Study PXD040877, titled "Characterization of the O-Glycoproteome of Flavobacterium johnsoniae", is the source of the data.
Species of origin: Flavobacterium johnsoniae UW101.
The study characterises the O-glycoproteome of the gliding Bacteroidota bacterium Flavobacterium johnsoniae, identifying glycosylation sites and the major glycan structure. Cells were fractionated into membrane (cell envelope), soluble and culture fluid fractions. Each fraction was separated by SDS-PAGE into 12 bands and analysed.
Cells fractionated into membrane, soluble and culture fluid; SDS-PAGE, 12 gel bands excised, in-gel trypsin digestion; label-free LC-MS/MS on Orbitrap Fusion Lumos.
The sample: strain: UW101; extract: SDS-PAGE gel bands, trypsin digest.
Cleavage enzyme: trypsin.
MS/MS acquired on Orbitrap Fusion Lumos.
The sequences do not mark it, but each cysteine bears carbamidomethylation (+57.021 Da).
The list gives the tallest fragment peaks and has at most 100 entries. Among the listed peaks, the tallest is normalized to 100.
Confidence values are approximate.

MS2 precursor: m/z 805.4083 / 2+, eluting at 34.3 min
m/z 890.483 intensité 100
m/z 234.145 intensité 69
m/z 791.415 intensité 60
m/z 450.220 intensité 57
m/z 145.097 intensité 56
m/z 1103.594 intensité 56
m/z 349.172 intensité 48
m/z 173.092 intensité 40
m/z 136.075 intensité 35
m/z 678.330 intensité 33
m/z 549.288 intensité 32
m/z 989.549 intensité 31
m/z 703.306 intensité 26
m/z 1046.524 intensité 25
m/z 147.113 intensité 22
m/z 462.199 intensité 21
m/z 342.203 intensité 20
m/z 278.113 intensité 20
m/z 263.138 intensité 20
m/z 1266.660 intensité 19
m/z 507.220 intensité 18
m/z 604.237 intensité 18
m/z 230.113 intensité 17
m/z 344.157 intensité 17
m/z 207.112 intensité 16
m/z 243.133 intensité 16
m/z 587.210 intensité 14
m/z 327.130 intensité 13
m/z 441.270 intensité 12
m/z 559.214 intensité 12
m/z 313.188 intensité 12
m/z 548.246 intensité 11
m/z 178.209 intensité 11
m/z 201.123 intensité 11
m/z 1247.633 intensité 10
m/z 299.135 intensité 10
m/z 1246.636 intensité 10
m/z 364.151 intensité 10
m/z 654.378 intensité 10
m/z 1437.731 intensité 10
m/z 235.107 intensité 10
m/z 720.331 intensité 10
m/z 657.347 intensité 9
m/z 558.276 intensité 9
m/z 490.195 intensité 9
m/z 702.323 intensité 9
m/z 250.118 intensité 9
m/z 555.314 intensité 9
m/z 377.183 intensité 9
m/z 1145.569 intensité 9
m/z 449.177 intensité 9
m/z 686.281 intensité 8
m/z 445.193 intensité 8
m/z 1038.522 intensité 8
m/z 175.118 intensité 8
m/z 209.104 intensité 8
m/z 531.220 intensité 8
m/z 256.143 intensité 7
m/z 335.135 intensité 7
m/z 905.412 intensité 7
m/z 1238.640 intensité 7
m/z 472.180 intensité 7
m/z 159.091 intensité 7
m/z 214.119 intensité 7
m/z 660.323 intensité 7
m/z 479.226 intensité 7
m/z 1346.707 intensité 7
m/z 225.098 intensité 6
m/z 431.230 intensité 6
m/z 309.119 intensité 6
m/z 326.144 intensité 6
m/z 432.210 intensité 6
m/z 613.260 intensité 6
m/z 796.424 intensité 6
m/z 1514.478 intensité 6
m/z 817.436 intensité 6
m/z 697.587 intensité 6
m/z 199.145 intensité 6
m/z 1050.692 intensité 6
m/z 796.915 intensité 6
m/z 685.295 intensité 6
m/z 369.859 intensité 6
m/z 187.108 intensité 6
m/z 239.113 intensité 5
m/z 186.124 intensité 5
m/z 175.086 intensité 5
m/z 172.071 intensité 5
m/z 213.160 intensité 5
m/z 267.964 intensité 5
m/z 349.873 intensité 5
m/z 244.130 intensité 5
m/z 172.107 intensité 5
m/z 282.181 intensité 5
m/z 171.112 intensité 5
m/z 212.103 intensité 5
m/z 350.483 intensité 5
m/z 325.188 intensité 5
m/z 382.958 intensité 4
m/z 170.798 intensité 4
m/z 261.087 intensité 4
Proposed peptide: TAGNYNVVLEVTDSK
ID confidence: 99%
Modified residues: none
Share of listed intensity explained: 69%
Cleavages seen: 13 of 14
Source protein: Two component regulator three Y domain protein (Fjoh_0602, A5FMD2)
Residues: 1237-1251
Organism: Flavobacterium johnsoniae
Precursor neutral mass: 1608.802 Da
Stretches of unproven order: T1-A2
Assigned peaks:
y1 147.113
y2 234.145
y3 349.172
y4 450.220
y5 549.288
y6 678.330
y7 791.415
y8 890.483
y9 989.549
y10 1103.594
y11 1266.660
y13 1437.731
b2 173.092
b3 230.113
b4 344.157
b5 507.220
b7 720.331
y4-H2O 432.210
y6-H2O 660.323
b3-H2O 212.103
b4-H2O 326.144
b4-NH3 327.130
b5-NH3 490.195
b6-NH3 604.237
b7-H2O 702.323
b7-NH3 703.306
a2 145.097
a5 479.226
GN internal 172.071
NV-CO internal 186.124
VV internal 199.145
VT internal 201.123
VL internal 213.160
NV internal 214.119
LE internal 243.133
NY-CO internal 250.118
NY internal 278.113
NVV internal 313.188
GNY internal 335.135
VLE internal 342.203
YNV internal 377.183
VVLE internal 441.270
EVTD internal 445.193
GNYN internal 449.177
Y immonium 136.075